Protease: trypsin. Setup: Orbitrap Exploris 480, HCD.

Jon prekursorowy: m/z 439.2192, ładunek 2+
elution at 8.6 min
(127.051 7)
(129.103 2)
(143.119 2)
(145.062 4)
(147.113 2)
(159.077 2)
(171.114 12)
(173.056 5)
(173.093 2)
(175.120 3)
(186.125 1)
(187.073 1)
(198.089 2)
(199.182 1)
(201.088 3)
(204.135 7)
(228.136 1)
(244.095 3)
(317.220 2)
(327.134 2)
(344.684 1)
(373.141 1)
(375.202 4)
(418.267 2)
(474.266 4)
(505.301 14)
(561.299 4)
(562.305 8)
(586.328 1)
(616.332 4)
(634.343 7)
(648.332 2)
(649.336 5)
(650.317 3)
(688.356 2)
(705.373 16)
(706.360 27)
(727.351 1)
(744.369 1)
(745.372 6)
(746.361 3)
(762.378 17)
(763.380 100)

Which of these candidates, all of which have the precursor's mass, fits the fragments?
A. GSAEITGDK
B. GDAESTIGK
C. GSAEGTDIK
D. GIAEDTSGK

Answer: B

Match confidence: 99%
Ion assignments:
m/z 147.113: y1
m/z 204.135: y2
m/z 317.220: y3
m/z 418.267: y4
m/z 505.301: y5
m/z 634.343: y6
m/z 705.373: y7
m/z 173.056: b2
m/z 244.095: b3
m/z 373.141: b4
m/z 129.103: y1-H2O
m/z 186.125: y2-H2O
m/z 616.332: y6-H2O
m/z 688.356: y7-NH3
m/z 344.684: y7-NH3²⁺
m/z 145.062: a2
Likely co-fragmented peptide: IGGSSVAER (2+, m/z 438.24): b2 171.114, y1 175.120, b3 228.136, y3 375.202, y4 474.266, y5 561.299, y6 648.332, y8 762.378